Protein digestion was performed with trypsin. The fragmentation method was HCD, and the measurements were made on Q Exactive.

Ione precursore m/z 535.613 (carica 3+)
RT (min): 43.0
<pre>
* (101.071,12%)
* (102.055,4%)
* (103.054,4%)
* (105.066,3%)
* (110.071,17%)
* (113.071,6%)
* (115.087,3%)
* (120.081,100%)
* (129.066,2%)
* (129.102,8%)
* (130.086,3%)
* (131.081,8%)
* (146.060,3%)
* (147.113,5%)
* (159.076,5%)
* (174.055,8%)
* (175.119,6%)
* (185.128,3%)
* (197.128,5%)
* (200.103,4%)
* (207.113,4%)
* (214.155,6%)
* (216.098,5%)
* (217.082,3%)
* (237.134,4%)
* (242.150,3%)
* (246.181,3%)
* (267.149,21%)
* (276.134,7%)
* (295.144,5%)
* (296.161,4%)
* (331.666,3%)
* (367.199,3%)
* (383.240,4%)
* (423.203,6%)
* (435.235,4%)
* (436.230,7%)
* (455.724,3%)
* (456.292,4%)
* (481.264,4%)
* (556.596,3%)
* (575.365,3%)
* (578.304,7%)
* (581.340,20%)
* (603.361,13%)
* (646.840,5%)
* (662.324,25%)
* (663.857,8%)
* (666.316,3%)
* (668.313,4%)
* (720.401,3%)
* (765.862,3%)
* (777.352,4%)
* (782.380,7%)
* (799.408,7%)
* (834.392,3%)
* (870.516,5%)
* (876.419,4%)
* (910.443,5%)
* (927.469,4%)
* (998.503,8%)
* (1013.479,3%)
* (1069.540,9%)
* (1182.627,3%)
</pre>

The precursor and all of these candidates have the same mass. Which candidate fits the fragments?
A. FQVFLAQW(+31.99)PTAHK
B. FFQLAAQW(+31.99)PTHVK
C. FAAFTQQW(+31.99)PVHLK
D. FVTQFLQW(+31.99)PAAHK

Choice B, FFQLAAQW(+31.99)PTHVK.

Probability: 0.90
Assigned peaks: 101.071 -> immonium Q | 110.071 -> immonium H | 120.081 -> immonium F | 129.102 -> y_1-18 | 130.086 -> y_1-17 | 147.113 -> y_1 | 185.128 -> int. LA | 200.103 -> int. AQ | 214.155 -> int. QL-28 | 237.134 -> int. HV | 242.150 -> int. QL | 246.181 -> y_2 | 267.149 -> a_2 | 276.134 -> int. FQ | 295.144 -> b_2 | 383.240 -> y_3 | 423.203 -> b_3 | 435.235 -> int. PTHV | 455.724 -> y_7-17^2 | 581.340 -> y_5 | 646.840 -> y_11-18^2 | 782.380 -> y_6-17 | 799.408 -> y_6 | 910.443 -> y_7-17 | 927.469 -> y_7 | 998.503 -> y_8 | 1069.540 -> y_9 | 1182.627 -> y_10